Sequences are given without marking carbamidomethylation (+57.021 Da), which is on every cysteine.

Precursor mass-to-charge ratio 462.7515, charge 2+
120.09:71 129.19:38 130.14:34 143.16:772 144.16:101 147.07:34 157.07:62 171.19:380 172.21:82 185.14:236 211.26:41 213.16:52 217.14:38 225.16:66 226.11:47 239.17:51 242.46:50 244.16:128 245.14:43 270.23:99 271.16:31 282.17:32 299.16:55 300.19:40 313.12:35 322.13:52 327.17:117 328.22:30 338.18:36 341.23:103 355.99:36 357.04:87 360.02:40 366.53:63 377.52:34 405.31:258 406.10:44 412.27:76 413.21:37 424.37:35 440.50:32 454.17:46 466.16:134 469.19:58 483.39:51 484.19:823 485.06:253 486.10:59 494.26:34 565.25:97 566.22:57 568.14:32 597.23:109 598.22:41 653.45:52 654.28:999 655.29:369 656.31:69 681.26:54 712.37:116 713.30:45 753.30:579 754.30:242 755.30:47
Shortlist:
  GIVGMPGQR[Label:13C(6)15N(4)], probability 75%
  DPFAHLPK, probability 10%
Precursor neutral mass: 923.488 Da
Peak identities, assuming the first: 143.16 a2, 171.19 b2, 655.29 y6, 185.14 y1, 327.17 b4, 712.37 a8, 270.23 b3, 656.31 y6 M+1, 313.12 y2

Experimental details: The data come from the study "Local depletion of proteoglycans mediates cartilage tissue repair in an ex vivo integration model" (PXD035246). Derived from Sus scrofa domesticus. Conditions of this sample: material: articular cartilage explant; medium: SILAC DMEM with 10% dialyzed FBS, heavy arginine and lysine. Protease used: trypsin. Tandem mass spectra were obtained on Orbitrap Fusion Lumos by means of HCD fragmentation. Fragment tolerance: 0.5 m/z.